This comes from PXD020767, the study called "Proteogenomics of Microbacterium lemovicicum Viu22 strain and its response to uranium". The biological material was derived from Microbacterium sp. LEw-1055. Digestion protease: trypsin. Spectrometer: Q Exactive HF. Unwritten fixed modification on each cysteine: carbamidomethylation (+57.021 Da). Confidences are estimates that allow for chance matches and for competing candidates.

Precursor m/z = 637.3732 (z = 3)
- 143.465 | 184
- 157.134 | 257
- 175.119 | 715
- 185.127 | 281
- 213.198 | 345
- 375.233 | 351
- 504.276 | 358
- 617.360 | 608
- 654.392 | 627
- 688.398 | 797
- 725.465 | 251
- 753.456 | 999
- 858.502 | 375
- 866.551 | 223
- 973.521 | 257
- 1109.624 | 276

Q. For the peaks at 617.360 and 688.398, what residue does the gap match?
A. Gap: 71.038 | Match: alanine (A) | Residue mass: 71.037

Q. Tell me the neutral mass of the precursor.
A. 1909.098 Da, obtained as 3 × (m/z − 1.00728).

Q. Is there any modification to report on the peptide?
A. Negative.

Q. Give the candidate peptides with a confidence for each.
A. VIRDGIVLADGLAIESLR
Probability correct: 99%

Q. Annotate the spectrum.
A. 175.119 y1, 375.233 y3, 504.276 y4, 617.360 y5, 688.398 y6, 858.502 y8, 973.521 y9, 654.392 b6, 753.456 b7, 866.551 b8, 1109.624 b11, 725.465 a7, 157.134 int LA-CO, 185.127 int LA

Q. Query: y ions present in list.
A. y1, y3, y4, y5, y6, y8 and y9.